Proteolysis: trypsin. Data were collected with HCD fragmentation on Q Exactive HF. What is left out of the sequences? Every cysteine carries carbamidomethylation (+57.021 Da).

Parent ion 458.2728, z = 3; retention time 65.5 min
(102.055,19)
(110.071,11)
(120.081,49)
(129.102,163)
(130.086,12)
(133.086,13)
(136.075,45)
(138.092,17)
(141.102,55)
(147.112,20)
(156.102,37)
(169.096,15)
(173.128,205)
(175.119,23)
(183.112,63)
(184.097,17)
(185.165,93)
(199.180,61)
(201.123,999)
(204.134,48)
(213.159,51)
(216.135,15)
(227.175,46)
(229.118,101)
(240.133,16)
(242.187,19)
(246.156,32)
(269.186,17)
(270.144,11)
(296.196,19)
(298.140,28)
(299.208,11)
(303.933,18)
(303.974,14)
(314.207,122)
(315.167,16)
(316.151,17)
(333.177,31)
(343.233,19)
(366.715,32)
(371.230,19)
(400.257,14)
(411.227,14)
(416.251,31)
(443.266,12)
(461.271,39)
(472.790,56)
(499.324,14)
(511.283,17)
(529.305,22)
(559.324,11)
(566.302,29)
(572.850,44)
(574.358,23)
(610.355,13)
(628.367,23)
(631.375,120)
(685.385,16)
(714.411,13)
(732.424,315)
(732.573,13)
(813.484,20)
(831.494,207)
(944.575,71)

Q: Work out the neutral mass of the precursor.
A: The m/z less the proton mass (1.00728), all multiplied by 3, is 1371.797 Da.

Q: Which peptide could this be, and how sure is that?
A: DLSLIVTGLKEGK
Chance of being right: 99%

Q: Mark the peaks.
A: 201.123 [a2], 732.424 [y7], 831.494 [y8], 129.102 [y1-H2O], 314.207 [internal-LSL], 631.375 [y6], 229.118 [b2], 185.165 [internal-IV-CO], 944.575 [y9], 199.180 [internal-LI-CO], 472.790 [y9²⁺], 213.159 [internal-IV], 204.134 [y2], 227.175 [internal-LI], 572.850 [y11²⁺], 461.271 [y4], 366.715 [y7²⁺], 333.177 [y3], 416.251 [y8²⁺], 298.140 [b3-H2O], 574.358 [y5], 147.112 [y1], 813.484 [y8-H2O], 242.187 [internal-LK], 102.055 [immonium E], 371.230 [internal-LKE], 296.196 [internal-LSL-H2O], 316.151 [b3], 315.167 [y3-H2O], 411.227 [b4-H2O], 400.257 [internal-TGLK], 714.411 [y7-H2O], 443.266 [y4-H2O], 130.086 [y1-NH3], 299.208 [internal-GLK]

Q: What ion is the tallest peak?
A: The peak at m/z 201.123 is a2: the first 2 residues (DL), charge 1+, minus CO.

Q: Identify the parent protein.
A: Titin (Ttn, A2ASS6), residues 20644 to 20656.

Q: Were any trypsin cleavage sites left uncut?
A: 1; cleavage was missed after K10.